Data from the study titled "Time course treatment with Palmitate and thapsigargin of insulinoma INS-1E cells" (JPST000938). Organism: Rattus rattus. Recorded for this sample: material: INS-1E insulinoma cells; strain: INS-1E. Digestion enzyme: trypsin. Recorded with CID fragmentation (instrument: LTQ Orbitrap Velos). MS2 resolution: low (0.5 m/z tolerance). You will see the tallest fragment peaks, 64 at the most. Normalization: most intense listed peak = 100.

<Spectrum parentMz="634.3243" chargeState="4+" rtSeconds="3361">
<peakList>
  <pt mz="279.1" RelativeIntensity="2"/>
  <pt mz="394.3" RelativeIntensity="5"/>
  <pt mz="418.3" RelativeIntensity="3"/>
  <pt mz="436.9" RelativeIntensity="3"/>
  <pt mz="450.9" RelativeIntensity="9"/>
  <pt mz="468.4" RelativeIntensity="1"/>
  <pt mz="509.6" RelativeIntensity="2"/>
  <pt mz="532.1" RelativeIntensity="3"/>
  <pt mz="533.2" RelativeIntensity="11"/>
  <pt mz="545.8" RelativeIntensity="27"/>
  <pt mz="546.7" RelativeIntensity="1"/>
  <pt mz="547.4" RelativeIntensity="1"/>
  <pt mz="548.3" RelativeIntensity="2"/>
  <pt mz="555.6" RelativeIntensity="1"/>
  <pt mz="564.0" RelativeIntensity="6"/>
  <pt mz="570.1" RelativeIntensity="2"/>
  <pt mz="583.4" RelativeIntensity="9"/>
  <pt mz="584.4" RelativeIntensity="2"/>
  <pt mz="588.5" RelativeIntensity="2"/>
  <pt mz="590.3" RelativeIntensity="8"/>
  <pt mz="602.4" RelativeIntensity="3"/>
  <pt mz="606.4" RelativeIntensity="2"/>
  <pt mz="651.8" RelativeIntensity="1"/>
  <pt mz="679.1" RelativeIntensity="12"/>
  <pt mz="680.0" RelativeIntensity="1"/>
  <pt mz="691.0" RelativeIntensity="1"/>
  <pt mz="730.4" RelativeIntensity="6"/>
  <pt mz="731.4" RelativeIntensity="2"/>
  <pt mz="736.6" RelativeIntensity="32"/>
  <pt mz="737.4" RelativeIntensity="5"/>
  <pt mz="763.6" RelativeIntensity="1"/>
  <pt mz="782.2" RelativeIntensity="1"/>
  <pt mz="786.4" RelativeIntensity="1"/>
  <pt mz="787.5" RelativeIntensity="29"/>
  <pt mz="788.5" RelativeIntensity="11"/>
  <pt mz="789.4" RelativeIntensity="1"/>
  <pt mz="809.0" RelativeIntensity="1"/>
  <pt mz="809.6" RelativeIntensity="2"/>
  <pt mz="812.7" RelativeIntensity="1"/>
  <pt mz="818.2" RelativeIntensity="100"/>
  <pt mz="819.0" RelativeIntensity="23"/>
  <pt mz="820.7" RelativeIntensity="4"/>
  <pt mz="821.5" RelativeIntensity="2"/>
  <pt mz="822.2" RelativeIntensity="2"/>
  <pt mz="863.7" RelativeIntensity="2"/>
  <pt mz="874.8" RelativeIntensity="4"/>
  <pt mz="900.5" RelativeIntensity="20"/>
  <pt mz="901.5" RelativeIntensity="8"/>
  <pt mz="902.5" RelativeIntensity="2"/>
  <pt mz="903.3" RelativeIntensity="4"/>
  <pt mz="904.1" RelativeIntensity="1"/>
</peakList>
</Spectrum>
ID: [+304.2054]-YDFGIYDDDPEIITLERR
Probability: 0.99
Modifications: an iTRAQ 8-plex tag on the N-terminus; Formula: C107[13C]7H172N27[15N]O37; Theoretical neutral mass: 2533.2643 Da; Error: +1.5 ppm; Cleavages seen: 6 of 17; Precursor neutral mass: 2533.268 Da
Fragment assignments: y7^2 or b5^2 (450.9), y13^3 (545.8), y9^2 (564.0), b2 (583.4), b2 isotope (584.4), y11^2 (679.1), b3 (730.4), b3 isotope (731.4), y12^2 (736.6), b4 or y6 (787.5), y13^2 or b11^2 (818.2), b5 or y7 (900.5), y15^2 (903.3)